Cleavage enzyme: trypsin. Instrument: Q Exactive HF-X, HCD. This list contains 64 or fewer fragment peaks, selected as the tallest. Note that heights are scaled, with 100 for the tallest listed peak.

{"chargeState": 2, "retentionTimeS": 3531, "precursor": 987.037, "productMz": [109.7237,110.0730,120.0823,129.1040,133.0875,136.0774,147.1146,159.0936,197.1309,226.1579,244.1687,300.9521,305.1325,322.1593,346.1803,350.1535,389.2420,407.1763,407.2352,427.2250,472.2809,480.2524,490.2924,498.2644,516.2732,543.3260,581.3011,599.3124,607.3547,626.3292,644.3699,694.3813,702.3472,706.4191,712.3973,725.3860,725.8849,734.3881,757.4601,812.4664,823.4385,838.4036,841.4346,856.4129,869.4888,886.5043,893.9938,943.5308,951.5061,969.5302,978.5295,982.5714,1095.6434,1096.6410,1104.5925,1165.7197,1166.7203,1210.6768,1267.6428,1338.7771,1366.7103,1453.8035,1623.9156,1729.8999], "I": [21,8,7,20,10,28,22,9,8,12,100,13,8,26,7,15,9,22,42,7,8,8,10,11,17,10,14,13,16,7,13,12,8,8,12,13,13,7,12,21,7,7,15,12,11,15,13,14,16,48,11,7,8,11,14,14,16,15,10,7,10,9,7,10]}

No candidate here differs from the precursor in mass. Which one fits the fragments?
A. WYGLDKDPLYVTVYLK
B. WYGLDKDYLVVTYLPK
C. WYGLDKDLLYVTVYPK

Choice C, WYGLDKDLLYVTVYPK.

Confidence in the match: confident
Fragment annotation:
* 129.1040 = y1-18
* 136.0774 = imm(Y)
* 147.1146 = y1
* 159.0936 = imm(W)
* 226.1579 = y2-18
* 244.1687 = y2
* 322.1593 = a2
* 350.1535 = b2
* 407.1763 = b3
* 407.2352 = y3
* 607.3547 = y5
* 706.4191 = y6
* 725.3860 = b12-18^2
* 725.8849 = b12-17^2
* 734.3881 = b12^2
* 812.4664 = y14^2
* 869.4888 = y7
* 893.9938 = y15^2
* 978.5295 = parent-17^2
* 982.5714 = y8
* 1095.6434 = y9
* 1104.5925 = b9
* 1210.6768 = y10
* 1267.6428 = b10
* 1338.7771 = y11
* 1366.7103 = b11
* 1453.8035 = y12
* 1623.9156 = y14
* 1729.8999 = b14